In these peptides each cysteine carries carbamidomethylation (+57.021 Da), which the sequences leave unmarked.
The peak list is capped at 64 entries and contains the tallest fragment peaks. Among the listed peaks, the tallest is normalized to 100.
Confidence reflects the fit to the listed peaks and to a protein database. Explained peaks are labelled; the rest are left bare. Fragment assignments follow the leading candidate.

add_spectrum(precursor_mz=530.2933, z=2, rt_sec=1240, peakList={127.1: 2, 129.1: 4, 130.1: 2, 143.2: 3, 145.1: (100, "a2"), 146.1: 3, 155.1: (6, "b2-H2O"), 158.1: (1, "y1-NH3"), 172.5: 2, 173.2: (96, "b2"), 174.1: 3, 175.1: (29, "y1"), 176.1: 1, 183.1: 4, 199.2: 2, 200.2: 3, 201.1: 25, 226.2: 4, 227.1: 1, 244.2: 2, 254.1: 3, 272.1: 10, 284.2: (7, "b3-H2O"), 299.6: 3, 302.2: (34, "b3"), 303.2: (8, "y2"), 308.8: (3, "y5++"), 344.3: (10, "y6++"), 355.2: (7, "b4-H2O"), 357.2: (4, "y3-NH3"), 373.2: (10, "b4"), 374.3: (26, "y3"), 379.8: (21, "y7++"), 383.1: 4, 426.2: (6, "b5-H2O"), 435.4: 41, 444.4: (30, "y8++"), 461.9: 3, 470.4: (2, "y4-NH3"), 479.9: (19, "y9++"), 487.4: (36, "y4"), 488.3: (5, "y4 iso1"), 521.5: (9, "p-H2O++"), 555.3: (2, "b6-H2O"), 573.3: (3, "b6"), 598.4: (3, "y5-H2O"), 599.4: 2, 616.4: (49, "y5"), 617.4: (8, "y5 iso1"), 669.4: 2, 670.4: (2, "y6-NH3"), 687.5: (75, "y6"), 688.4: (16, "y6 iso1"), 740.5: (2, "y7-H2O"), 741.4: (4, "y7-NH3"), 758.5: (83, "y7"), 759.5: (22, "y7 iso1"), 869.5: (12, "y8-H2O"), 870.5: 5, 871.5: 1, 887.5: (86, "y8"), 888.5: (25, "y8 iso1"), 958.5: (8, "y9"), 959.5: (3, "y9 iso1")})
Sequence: TAEAAEIAKR 99%
Formula: C44H78N14O16; Mass error: +0.0 ppm; Intensity explained: 87%; Cleavages seen: 9 of 9; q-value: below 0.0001; Protein match: Oxidoreductase, aldo/keto reductase family (MSMEI_6564, I7FNY1); Location: 189-198; Species: Mycolicibacterium smegmatis; Stretches of unproven order: none

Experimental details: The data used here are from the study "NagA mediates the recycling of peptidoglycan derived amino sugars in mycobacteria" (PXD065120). Organism: Mycolicibacterium smegmatis. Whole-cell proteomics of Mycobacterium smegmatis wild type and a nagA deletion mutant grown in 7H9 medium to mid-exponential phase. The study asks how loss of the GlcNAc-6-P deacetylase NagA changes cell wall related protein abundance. Sample conditions: material: whole cells; medium: Middlebrook 7H9; time: mid-exponential phase (OD600 0.8); genotype: nagA deletion mutant. Proteolysis: trypsin. Data acquired on Orbitrap Fusion. Fragments were measured at unit resolution, so match them within 0.5 m/z.